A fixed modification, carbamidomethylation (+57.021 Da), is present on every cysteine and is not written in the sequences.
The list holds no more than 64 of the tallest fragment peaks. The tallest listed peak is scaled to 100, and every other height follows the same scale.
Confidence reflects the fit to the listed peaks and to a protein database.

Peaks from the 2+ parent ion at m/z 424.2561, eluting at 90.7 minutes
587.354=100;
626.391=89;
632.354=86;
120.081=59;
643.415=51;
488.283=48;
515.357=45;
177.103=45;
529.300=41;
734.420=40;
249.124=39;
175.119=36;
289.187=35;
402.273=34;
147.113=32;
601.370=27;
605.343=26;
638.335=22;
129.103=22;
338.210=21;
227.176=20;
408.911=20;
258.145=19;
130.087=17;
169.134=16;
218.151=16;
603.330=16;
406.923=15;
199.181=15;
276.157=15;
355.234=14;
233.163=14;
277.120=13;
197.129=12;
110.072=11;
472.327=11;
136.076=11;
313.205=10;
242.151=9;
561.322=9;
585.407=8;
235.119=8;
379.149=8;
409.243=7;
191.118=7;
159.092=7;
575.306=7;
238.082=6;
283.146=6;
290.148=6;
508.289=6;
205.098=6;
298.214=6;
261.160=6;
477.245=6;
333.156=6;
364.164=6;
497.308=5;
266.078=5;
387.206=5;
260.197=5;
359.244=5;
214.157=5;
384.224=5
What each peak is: 147.11 -> y1, 218.15 -> y2, 289.19 -> y3, 402.27 -> y4, 515.36 -> y5, 643.42 -> y6, 205.10 -> b2, 333.16 -> b3, 129.10 -> y1-H2O, 130.09 -> y1-NH3, 626.39 -> y6-NH3, 177.10 -> a2, 298.21 -> int(LLA), 355.23 -> int(QLL), 120.08 -> immonium F
Leading candidate: GFQLLAAK, probability 99%
Formula: C40H66N10O10; Calculated mass: 846.4963 Da; Precursor mass error: +1.5 ppm; Explained intensity: 36%; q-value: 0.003; Protein's organism: Toxoplasma gondii

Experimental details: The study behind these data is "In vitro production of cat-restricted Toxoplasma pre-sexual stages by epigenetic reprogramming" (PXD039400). The study covers Homo sapiens and Toxoplasma gondii RH. Experimental condition: strain: RH AP2XII-1 mAID / AP2XI-2 mAID; material: infected human foreskin fibroblast cells; genotype: AP2XII-1 and AP2XI-2 conditional double knockdown (auxin-inducible degron); treatment: indole-3-acetic acid (AP2 depletion); time: 48 h; medium: DMEM with 10% fetal bovine serum. Protease: trypsin. The mass spectrometer used for acquisition was Q Exactive HF.